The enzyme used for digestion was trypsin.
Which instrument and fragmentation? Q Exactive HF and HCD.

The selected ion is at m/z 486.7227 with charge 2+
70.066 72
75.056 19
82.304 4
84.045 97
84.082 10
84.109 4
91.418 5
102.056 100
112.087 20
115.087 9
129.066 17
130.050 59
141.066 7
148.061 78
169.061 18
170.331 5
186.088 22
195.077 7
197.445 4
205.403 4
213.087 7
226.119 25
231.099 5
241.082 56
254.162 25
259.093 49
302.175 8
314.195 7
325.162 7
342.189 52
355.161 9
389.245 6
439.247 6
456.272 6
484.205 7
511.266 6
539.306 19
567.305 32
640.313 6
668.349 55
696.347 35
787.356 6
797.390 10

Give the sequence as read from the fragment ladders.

The precursor sits at m/z 486.7227 with charge 2+, so the neutral mass is 971.431 Da.

b series, reading in from the N-terminus, initial value a proton (1.007):
b2 186.088: +185.081 = a gap consistent with A + N, or G + Q
b3 342.189: +156.101 = R
b4 439.247: +97.058 = P
b5 567.305: +128.058 = Q
b6 696.347: +129.042 = E
What remains between the final b ion and the whole peptide (MH+, less water)? 258.08 = a gap consistent with E + E

From these steps alone: <185.081>RPQE<258.08>.

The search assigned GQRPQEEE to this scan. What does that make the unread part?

- GQ: calculated 185.080, observed 185.081
- EE: calculated 258.085, observed 258.08
Total: 971.431 Da calculated, 971.431 Da from the precursor.

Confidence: almost certain
Fragment assignments:
imm. E: 102.056
imm. E-18: 84.045
y1: 148.061
imm. P: 70.066
y1-18: 130.050
a6: 668.349
b3: 342.189
y2-18: 259.093
b6: 696.347
b5: 567.305
internal-PQ: 226.119
internal-RP: 254.162
b2: 186.088
imm. R-17: 112.087
a5: 539.306
b2-17: 169.061
internal-PQE: 355.161
internal-PQEE: 484.205
b3-17: 325.162
a3: 314.195
internal-RPQE: 511.266
b4: 439.247
y6: 787.356